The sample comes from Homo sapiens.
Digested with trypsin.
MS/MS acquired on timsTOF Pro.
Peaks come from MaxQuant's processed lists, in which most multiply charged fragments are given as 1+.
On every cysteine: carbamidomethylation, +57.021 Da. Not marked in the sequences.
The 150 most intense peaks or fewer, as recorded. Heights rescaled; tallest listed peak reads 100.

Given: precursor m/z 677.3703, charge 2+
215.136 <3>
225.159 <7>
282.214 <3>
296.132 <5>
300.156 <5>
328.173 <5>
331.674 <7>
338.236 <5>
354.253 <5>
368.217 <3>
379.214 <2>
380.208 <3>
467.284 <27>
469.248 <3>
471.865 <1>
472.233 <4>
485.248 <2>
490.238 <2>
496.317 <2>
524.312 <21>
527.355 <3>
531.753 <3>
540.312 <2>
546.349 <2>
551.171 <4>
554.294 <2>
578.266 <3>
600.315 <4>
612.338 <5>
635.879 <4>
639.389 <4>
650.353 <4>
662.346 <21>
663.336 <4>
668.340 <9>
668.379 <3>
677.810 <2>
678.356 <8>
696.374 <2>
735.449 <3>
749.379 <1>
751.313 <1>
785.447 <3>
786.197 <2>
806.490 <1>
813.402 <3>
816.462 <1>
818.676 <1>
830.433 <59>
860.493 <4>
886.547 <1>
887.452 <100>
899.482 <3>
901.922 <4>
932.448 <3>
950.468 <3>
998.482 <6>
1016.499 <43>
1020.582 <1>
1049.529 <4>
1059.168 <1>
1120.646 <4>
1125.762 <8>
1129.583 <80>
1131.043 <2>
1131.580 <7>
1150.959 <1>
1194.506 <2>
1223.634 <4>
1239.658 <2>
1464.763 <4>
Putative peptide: [Delta:H(2)C(2)]-VVLEGPAPWGFR
Estimated confidence: probable
Modifications: an acetaldehyde adduct on the N-terminus; Theoretical neutral mass: 1352.7241 Da; Taxon: Homo sapiens; Precursor neutral mass: 1352.726 Da
Annotated peaks: 379.214 = y3 | 662.346 = y5 | 830.433 = y7 | 887.452 = y8 | 1016.499 = y9 | 1129.583 = y10 | 225.159 = b2 | 467.284 = b4 | 524.312 = b5 | 813.402 = y7-NH3 | 998.482 = y9-H2O | 496.317 = a5 | 668.379 = p-H2O++ | 300.156 = int LEG